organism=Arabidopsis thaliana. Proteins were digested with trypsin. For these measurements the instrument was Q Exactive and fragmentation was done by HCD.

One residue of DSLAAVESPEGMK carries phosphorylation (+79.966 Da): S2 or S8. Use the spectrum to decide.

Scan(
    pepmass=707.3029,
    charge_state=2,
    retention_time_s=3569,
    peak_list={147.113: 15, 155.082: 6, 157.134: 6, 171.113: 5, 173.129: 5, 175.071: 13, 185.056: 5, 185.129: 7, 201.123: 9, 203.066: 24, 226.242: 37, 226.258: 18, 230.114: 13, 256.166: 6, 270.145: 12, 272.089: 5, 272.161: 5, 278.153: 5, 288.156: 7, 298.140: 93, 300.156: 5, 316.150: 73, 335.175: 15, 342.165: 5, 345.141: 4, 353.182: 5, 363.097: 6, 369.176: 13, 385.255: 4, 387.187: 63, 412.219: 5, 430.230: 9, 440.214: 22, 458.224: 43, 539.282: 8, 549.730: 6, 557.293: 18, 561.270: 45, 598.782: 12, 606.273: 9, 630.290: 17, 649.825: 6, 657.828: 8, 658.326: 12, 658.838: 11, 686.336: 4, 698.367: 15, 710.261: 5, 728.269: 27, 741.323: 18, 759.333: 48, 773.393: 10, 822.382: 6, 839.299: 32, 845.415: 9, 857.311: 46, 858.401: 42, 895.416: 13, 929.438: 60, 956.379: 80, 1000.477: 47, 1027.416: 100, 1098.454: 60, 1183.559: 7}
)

S8 fits b3 at 316.150, y8 at 956.379 and y9 at 1027.416; the alternative, S2, fails to. S8 is the modified position, so the peptide reads DSLAAVES[+79.9663]PEGMK.

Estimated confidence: 0.99
Interpreted peaks:
147.113,y1
157.134,int. LA-CO
171.113,int. AV
173.129,int. SL-CO
175.071,a2
185.056,b2-H2O
185.129,int. LA
201.123,int. SL
203.066,b2
256.166,int. LAA
272.161,int. SLA
278.153,y2
288.156,a3
298.140,b3-H2O
300.156,int. AVE
316.150,b3
335.175,y3
369.176,b4-H2O
387.187,b4
430.230,a5
440.214,b5-H2O
458.224,b5
539.282,b6-H2O
549.730,y10++
557.293,b6
561.270,y5
606.273,y11++
630.290,y6-H3PO4
686.336,b7
710.261,y6-H2O
728.269,y6
759.333,y7-H3PO4
839.299,y7-H2O
857.311,y7
858.401,y8-H3PO4
929.438,y9-H3PO4
956.379,y8
1000.477,y10-H3PO4
1027.416,y9
1098.454,y10